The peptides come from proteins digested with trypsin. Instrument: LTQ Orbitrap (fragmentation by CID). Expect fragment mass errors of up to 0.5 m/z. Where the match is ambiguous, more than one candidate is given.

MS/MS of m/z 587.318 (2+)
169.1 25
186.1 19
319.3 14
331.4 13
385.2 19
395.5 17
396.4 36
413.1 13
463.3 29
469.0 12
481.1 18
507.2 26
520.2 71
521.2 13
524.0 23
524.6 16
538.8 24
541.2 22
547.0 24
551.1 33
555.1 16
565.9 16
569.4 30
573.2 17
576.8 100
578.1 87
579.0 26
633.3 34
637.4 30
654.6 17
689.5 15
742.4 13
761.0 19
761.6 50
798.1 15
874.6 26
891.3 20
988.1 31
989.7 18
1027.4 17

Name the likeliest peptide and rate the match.
GQNLQIGGSATK
ID confidence: almost certain

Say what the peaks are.
parent-18^2 578.1 | y6 520.2 | y8 761.6 | y7 633.3 | y5 463.3 | y9 874.6 | b2-17 169.1 | b5 541.2 | b2 186.1 | a4 385.2 | b11 1027.4 | y3 319.3 | y6+i 521.2 | b4 413.1